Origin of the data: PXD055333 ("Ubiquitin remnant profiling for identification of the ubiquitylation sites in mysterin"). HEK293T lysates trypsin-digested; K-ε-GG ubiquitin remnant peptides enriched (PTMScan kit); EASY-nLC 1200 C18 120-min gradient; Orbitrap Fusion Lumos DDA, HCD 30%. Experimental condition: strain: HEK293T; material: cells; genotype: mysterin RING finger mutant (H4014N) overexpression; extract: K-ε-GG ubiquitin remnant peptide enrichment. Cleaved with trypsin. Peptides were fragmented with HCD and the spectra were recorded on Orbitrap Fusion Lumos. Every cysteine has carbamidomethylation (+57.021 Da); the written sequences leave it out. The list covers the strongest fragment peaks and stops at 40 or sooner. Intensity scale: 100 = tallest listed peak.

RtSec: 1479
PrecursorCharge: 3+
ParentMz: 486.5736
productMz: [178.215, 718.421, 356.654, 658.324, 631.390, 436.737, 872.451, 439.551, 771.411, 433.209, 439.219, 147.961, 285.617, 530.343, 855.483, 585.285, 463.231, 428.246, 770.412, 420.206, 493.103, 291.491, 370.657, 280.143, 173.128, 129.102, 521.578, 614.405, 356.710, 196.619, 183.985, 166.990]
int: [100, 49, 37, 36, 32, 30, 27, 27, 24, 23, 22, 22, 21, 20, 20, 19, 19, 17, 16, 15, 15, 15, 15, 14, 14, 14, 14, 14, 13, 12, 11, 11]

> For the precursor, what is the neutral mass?
That works out to 1456.699 Da: (m/z − 1.00728) × 3.

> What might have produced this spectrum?
- AAHYCHSTLK[GG]R, probability 99%

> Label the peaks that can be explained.
280.143 b3; 370.657 b6(2+); 428.246 y6(2+); 439.219 y9(3+); 439.551 y9(3+) 13C; 530.343 y3; 631.390 y4; 658.324 y9(2+); 718.421 y5; 855.483 y6